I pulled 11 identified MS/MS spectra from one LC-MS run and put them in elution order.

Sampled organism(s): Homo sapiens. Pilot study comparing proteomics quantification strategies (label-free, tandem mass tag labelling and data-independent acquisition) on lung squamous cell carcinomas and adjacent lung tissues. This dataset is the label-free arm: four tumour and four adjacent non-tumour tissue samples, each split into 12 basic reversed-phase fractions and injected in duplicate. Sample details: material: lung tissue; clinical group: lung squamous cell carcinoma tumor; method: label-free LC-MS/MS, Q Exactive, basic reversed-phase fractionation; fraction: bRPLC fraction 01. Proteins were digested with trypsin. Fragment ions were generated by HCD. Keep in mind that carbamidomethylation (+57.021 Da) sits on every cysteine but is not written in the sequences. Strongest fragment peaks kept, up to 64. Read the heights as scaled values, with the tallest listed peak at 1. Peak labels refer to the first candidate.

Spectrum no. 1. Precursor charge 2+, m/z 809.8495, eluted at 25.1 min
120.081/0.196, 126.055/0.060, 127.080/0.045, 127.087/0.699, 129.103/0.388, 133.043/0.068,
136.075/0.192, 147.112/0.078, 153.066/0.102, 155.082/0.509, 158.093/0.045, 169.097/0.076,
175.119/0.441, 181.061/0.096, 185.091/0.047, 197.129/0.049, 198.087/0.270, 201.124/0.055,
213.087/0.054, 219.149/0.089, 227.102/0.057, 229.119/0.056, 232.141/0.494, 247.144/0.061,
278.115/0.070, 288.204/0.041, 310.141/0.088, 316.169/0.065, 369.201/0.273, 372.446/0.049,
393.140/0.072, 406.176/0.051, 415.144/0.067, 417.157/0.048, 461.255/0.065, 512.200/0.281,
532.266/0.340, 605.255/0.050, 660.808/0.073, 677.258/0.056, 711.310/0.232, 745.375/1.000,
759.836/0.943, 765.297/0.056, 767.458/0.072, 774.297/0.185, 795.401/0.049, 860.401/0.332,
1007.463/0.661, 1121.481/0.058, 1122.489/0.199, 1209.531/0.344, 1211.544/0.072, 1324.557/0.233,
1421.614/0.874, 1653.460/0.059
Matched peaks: y1 +R 175.119 | y2 +G 232.141 | y3 +H 369.201 | y4 +Y 532.266 | y7 +GGV 745.375 | y8 +D 860.401 | y9 +F 1007.463 | y10 +D 1122.489 | y11 +S 1209.531 | y12 +D 1324.557 | y13 +P 1421.614 | y13²⁺ 711.310 | y14²⁺ +P 759.836 | b2 +[Carbamyl]-GP 198.087 | y1-NH3 158.093 | PD-CO internal 185.091 | PD internal 213.087 | PPD internal 310.141 | PDSD internal 415.144 | PPDSD internal 512.200 | Imm-F 120.081 | Imm-Y 136.075
Possible identities:
  [Carbamyl]-GPPDSDFDGGVYHGR 99%
PTMs: carbamylation on the N-terminus; Molecular formula: C69H95N21O25; Cleavages seen: 12 of 14

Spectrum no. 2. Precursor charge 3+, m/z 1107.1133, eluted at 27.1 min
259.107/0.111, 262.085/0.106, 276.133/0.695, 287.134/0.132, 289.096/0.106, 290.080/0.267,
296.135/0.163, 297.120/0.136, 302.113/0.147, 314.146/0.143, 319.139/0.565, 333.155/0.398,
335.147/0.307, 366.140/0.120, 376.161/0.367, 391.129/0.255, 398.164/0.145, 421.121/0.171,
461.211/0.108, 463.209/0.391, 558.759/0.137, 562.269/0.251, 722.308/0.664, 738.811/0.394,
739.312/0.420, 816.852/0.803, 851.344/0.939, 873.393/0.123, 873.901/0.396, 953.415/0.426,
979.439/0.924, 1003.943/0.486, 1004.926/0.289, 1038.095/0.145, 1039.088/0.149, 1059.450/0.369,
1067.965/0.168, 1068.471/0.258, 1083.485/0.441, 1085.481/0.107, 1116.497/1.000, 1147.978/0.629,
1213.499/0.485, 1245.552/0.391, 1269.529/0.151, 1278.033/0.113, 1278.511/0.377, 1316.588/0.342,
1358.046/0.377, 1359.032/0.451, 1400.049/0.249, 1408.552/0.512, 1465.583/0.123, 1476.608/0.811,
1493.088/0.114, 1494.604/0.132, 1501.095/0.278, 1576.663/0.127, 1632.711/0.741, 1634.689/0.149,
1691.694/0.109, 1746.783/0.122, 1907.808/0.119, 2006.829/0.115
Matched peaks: y2 +CR 335.147 | y3 +Q 463.209 | y4 +V 562.269 | y5 +C 722.308 | y6 +E 851.344 | y7 +K 979.439 | y8 +H 1116.497 | y8²⁺ 558.759 | y9 +E 1245.552 | y10 +A 1316.588 | y11 +C 1476.608 | y11²⁺ 738.811 | y13 +GV 1632.711 | y13²⁺ 816.852 | y14²⁺ +L 873.393 | y15²⁺ +C 953.415 | y16 +T 2006.829 | y16²⁺ 1003.943 | y17²⁺ +Q 1067.965 | y18²⁺ +C 1147.978 | y19²⁺ +M 1213.499 | y20²⁺ +E 1278.033 | y21²⁺ +C 1358.046 | y22²⁺ +T 1408.552 | y24²⁺ +GQ 1501.095 | b2 +[Carbamyl]-FQ 319.139 | b3 +G 376.161 | b24²⁺ 1493.088 | y17-NH3²⁺ 1059.450 | y20-NH3²⁺ 1269.529 | y22-NH3²⁺ 1400.049 | b2-NH3 302.113 | TC internal 262.085 | GQT internal 287.134 | CQ internal 289.096 | CE internal 290.080 | QGQ internal 314.146 | TCE internal 391.129 | CEM internal 421.121 | y11²⁺+i 739.312 | y17²⁺+i 1068.471
Possible identities:
  [Carbamyl]-FQGQTCEMCQTCLGVCAEHKECVQCR 99%
PTMs: carbamylation on the N-terminus; Molecular formula: C129H207N43O46S7; Cleavages seen: 22 of 25

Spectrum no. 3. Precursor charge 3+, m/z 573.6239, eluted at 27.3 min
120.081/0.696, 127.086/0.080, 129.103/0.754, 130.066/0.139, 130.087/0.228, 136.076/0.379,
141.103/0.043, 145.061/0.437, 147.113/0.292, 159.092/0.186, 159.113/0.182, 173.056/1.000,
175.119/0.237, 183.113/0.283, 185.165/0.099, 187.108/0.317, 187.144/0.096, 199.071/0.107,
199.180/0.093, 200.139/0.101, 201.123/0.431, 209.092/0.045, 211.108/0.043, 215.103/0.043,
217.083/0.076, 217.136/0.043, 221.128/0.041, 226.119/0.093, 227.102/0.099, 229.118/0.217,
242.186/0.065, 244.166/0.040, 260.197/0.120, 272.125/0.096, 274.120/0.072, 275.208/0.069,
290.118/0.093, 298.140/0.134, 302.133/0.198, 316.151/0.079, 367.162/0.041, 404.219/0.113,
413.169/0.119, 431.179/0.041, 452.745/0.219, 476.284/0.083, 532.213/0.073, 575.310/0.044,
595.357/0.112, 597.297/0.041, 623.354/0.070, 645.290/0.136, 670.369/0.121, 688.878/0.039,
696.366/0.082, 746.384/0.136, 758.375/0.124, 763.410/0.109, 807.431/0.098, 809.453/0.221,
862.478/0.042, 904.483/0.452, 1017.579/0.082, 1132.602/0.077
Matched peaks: y1 +K 147.113 | y2 +I 260.197 | y3²⁺ +L 187.144 | y5 +CH 670.369 | y6 +H 807.431 | y6²⁺ 404.219 | y7 +P 904.483 | y7²⁺ 452.745 | y9 +DL 1132.602 | b1 +[Carbamyl]-E 173.056 | b2 +V 272.125 | y1-H2O 129.103 | y1-NH3 130.087 | y2-H2O 242.186 | a1 145.061 | VES-H2O internal 298.140 | SVD internal 302.133 | VES internal 316.151 | ESVD internal 431.179 | PHCH internal 532.213 | PHCHL internal 645.290 | PHCHLI internal 758.375
Possible identities:
  [Carbamyl]-EVESVDLPHCHLIK 99%
PTMs: carbamylation on the N-terminus; Molecular formula: C74H119N21O24S; Cleavages seen: 9 of 13

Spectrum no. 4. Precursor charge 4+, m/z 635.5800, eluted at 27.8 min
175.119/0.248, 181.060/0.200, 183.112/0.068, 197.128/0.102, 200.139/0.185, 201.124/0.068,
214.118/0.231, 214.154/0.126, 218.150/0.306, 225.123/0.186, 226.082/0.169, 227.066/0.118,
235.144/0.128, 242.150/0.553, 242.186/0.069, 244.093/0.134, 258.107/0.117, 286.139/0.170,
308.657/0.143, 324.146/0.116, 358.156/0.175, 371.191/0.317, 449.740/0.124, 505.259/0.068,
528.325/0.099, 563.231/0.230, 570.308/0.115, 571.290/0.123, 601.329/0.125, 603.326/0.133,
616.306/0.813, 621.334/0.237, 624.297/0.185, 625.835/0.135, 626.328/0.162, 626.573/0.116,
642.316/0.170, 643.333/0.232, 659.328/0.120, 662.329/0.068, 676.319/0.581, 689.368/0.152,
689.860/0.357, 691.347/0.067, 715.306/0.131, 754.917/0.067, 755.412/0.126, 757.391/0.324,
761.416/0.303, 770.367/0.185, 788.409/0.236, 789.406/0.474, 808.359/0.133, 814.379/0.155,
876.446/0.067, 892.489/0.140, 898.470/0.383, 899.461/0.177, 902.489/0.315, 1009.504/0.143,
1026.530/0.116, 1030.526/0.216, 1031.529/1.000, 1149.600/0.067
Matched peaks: y2 +AK 218.150 | y7 761.416 | y8 +H 898.470 | y8²⁺ 449.740 | y9 +Q 1026.530 | y10²⁺ +L 570.308 | y13²⁺ +LQQ 754.917 | y15²⁺ +EN 876.446 | b2 +QD 244.093 | b6 659.328 | y2-H2O 200.139 | y2-NH3 201.124 | y9-NH3 1009.504 | y9-NH3²⁺ 505.259 | y11-NH3²⁺ 625.835 | y12-H2O²⁺ 689.368 | y12-NH3²⁺ 689.860 | b2-H2O 226.082 | b2-NH3 227.066 | b6-NH3 642.316 | b7-NH3 770.367 | b12-H2O²⁺ 691.347 | LQE internal 371.191 | y13²⁺+i 755.412
Possible identities:
  QDSSKLQENLQQLQHSTNQLAK as its M+1 isotope 90%
PTMs: none; Molecular formula: C105H176N34O39; Cleavages seen: 9 of 21

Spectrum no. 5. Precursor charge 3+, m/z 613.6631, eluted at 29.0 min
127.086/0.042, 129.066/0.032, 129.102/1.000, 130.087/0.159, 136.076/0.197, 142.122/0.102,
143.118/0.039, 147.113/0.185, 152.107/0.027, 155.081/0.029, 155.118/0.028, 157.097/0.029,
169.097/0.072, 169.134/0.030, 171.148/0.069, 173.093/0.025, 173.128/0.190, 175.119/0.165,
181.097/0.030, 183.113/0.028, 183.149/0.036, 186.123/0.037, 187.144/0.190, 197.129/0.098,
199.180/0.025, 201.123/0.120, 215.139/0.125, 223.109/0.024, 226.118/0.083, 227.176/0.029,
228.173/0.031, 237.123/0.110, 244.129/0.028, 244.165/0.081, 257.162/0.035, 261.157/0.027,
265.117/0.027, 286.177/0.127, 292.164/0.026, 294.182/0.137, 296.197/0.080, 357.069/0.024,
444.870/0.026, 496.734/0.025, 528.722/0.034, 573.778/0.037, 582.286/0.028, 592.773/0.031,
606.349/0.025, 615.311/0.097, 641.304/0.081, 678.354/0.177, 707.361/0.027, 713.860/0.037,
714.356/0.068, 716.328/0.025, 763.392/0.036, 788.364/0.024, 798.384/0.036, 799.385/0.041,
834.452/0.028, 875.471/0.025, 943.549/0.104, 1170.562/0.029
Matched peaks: y1 +K 147.113 | y2 +F 294.182 | y6 798.384 | y9 +EDK 1170.562 | y11²⁺ +KQ 713.860 | y12²⁺ +V 763.392 | b2 +LT 215.139 | y1-H2O 129.102 | y1-NH3 130.087 | y10-NH3²⁺ 641.304 | b2-H2O 197.129 | b3-H2O 296.197 | a2 187.144
Possible identities:
  LTVVKQEDKMEMLFK 99%
PTMs: none; Molecular formula: C82H139N19O24S2; Cleavages seen: 7 of 14

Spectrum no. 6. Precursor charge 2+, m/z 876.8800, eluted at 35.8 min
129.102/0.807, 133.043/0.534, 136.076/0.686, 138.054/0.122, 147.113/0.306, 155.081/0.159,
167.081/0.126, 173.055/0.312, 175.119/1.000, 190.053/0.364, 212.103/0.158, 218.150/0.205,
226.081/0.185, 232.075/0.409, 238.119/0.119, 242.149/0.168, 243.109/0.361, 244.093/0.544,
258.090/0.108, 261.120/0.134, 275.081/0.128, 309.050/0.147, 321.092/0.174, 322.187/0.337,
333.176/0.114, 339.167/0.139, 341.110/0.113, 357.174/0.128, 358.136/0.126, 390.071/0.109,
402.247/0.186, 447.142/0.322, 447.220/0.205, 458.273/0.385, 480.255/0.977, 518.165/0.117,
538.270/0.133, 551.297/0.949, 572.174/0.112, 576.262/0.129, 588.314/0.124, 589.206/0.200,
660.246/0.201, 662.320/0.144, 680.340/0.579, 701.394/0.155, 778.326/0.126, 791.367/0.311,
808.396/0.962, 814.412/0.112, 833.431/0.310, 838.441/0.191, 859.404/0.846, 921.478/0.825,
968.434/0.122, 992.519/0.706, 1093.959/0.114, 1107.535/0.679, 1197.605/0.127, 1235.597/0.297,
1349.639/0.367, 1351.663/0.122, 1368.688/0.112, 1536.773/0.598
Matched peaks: y1 +R 175.119 | y2 +F 322.187 | y4 +GT 480.255 | y5 +A 551.297 | y6 +E 680.340 | y7 +Q 808.396 | y8 +L 921.478 | y9 +A 992.519 | y10 +D 1107.535 | y11 +Q 1235.597 | y12 +N 1349.639 | b1 +[Carbamyl]-E 173.055 | b2 +A 244.093 | b4 +CN 518.165 | y6-H2O 662.320 | y7-NH3 791.367 | b2-H2O 226.081 | AC internal 232.075 | LQ internal 242.149 | NQ internal 243.109 | CN internal 275.081 | NQD internal 358.136 | Imm-C(cam) 133.043
Possible identities:
  [Carbamyl]-EACNQDALQEAGTFR 99%
PTMs: carbamylation on the N-terminus; Molecular formula: C70H109N23O28S; Cleavages seen: 13 of 14

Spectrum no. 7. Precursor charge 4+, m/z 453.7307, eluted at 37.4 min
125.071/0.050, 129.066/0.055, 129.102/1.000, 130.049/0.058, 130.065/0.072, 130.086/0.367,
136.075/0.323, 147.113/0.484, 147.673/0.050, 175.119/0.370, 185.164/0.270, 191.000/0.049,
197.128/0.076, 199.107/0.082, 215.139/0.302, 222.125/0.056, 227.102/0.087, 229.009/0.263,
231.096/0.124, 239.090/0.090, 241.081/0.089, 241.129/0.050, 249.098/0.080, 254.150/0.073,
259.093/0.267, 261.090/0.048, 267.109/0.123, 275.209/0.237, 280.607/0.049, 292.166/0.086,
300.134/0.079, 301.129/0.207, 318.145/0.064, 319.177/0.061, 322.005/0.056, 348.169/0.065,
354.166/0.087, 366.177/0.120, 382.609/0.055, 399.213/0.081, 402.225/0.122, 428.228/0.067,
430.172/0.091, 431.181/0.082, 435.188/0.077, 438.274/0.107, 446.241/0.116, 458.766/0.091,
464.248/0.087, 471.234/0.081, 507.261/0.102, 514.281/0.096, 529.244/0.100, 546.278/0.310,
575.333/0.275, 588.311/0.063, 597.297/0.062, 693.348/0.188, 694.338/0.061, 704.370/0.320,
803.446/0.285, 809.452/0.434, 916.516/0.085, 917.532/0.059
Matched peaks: y1 +K 147.113 | y2 +K 275.209 | y3 +Y 438.274 | y4 +H 575.333 | y5 +E 704.370 | y6 +V 803.446 | y6²⁺ 402.225 | y7 +L 916.516 | y7²⁺ 458.766 | b2 +[Carbamyl]-KF 319.177 | b4 +ST 507.261 | y1-H2O 129.102 | y1-NH3 130.086 | y8-H2O²⁺ 514.281 | VEH-H2O internal 348.169 | VEH internal 366.177 | EHY internal 430.172 | VEHY internal 529.244 | Imm-Y 136.075
Possible identities:
  [Carbamyl]-KFSTMEELVEHYKK 99%
PTMs: carbamylation on the N-terminus; Molecular formula: C81H126N20O25S; Cleavages seen: 9 of 13

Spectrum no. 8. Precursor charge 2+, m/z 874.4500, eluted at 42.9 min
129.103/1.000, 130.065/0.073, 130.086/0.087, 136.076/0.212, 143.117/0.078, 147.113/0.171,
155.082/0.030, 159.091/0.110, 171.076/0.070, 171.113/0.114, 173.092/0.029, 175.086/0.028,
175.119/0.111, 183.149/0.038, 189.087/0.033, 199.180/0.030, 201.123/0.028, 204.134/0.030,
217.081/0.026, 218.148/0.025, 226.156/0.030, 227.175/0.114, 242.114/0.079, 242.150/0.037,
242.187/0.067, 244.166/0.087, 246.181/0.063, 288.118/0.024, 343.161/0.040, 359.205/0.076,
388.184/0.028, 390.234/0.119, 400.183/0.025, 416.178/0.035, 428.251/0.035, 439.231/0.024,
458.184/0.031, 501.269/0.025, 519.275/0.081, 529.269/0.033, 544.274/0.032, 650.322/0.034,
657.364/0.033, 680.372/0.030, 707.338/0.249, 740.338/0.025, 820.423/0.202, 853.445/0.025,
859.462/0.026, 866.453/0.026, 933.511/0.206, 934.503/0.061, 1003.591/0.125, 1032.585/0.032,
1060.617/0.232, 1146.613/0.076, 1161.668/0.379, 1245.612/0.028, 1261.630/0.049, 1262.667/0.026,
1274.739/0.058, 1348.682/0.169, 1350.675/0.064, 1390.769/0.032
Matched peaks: y1 +K 147.113 | y2 +V 246.181 | y4 +GS 390.234 | y5 +E 519.275 | y6 +M 650.322 | y7 +G 707.338 | y8 +L 820.423 | y9 +L 933.511 | y10 +V 1032.585 | y11 +N 1146.613 | y12 +D 1261.630 | y13 +S 1348.682 | y1-H2O 129.103 | y1-NH3 130.086 | y5-H2O 501.269 | SDNV internal 416.178
Possible identities:
  [Carbamyl]-DIKSDNVLLGMEGSVK 99%
PTMs: carbamylation on the N-terminus; Molecular formula: C73H126N20O27S; Cleavages seen: 12 of 15

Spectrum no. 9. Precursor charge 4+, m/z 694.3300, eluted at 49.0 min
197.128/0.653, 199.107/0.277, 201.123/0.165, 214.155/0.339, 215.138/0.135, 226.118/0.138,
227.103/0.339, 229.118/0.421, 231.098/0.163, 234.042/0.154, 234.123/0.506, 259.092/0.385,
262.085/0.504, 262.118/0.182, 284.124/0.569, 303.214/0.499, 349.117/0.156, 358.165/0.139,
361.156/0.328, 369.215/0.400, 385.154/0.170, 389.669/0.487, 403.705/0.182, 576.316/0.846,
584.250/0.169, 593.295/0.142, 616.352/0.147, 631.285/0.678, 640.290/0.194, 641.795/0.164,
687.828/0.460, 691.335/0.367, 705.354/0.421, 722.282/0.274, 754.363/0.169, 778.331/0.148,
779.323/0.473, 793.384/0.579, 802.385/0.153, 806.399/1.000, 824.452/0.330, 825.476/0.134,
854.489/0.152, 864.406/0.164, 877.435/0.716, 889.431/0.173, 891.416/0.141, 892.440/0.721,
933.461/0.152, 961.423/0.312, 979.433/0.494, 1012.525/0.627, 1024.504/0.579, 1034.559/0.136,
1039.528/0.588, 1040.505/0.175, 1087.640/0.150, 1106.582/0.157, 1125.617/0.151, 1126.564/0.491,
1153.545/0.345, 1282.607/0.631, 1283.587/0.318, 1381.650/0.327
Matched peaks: y2 +RK 303.214 | y5 +GTD 576.316 | y6 +E 705.354 | y7 +T 806.399 | y7²⁺ 403.705 | y8 +A 877.435 | y9 +F 1024.504 | y10 +E 1153.545 | y11 +E 1282.607 | y11²⁺ 641.795 | y12 +V 1381.650 | y12²⁺ 691.335 | y16²⁺ 889.431 | y16³⁺ 593.295 | b12²⁺ 640.290 | b3-NH3 385.154 | b5-H2O 584.250 | b6-NH3 722.282 | b6-H2O²⁺ 361.156 | b7-H2O 778.331 | b7-NH3 779.323 | b7-H2O²⁺ 389.669 | b8-H2O 891.416 | b9-NH3 979.433 | b12-H2O²⁺ 631.285 | b13-H2O²⁺ 687.828 | b15-NH3²⁺ 802.385 | a2 214.155 | PE-CO internal 199.107 | IS internal 201.123 | PE internal 227.103 | VE internal 229.118 | TE internal 231.098 | EE internal 259.092 | PEG internal 284.124
Possible identities:
  QLCAEHGISPEGIVEEFATEGTDRK as its M+1 isotope 90%
PTMs: only the fixed ones; Molecular formula: C117H185N33O43S; Cleavages seen: 11 of 24

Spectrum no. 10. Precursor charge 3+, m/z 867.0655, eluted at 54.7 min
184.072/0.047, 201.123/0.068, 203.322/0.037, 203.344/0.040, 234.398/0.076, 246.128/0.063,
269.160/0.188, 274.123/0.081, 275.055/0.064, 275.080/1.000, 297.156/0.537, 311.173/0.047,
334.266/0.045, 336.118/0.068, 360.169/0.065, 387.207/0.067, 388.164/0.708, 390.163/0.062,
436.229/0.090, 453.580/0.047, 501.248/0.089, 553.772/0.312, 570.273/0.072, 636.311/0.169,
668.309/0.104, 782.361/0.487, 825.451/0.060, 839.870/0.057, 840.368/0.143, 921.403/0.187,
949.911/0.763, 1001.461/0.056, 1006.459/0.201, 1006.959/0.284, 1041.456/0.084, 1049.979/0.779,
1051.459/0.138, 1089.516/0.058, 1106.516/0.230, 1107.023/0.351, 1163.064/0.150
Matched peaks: y3 +FNR 436.229 | y5 +AE 636.311 | y9 1106.516 | y9²⁺ 553.772 | y11²⁺ +ND 668.309 | y13²⁺ +VE 782.361 | y14²⁺ +D 839.870 | y15²⁺ +Y 921.403 | y16²⁺ +G 949.911 | y17²⁺ +L 1006.459 | y18²⁺ +S 1049.979 | y20²⁺ +LI 1163.064 | b2 +[Carbamyl]-AC 275.080 | b3 +L 388.164 | b4 +I 501.248 | y9-NH3 1089.516 | y18-NH3²⁺ 1041.456 | b5-H2O 570.273 | a3 360.169 | IS internal 201.123 | CL-CO internal 246.128 | CL internal 274.123 | GYD internal 336.118 | CLI internal 387.207 | y17²⁺+i 1006.959
Possible identities:
  [Carbamyl]-ACLISLGYDVENDRQGEAEFNR 99%
PTMs: carbamylation on the N-terminus; Molecular formula: C108H167N33O40S; Cleavages seen: 12 of 21

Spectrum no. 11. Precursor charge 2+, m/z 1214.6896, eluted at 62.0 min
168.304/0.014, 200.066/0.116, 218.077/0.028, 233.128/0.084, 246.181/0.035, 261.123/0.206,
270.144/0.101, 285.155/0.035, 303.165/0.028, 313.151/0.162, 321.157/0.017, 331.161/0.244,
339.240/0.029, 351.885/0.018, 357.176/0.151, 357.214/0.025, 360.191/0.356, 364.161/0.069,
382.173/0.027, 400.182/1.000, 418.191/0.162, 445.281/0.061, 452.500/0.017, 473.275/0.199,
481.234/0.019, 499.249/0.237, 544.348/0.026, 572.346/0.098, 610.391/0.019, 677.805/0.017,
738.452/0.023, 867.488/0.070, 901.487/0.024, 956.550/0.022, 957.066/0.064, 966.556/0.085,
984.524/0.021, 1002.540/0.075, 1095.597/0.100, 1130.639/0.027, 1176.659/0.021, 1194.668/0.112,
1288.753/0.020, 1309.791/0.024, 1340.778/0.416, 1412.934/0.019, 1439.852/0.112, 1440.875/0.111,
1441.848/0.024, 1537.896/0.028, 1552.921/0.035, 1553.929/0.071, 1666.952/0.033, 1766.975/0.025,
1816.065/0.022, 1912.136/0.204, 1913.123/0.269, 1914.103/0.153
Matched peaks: y2 +VK 246.181 | y8 901.487 | y9 +T 1002.540 | y10 +K 1130.639 | y12 +PL 1340.778 | y13 +V 1439.852 | y14 +I 1552.921 | y17 +PYV 1912.136 | y17²⁺ 956.550 | b2 +[Carbamyl]-SS 218.077 | b3 +L 331.161 | b4 +S 418.191 | y3-H2O 357.214 | y9-H2O 984.524 | b2-H2O 200.066 | b3-H2O 313.151 | b4-H2O 400.182 | b5-H2O 499.249 | a3 303.165 | PY-CO internal 233.128 | PY internal 261.123 | PLK internal 339.240 | QEV internal 357.176 | VPY internal 360.191 | PYVI internal 473.275 | PYVIV internal 572.346 | PLKTGL internal 610.391
Possible identities:
  [Carbamyl]-SSLSVPYVIVPLKTGLQEVEVK 99%
PTMs: carbamylation on the N-terminus; Molecular formula: C111H186N26O34; Cleavages seen: 11 of 21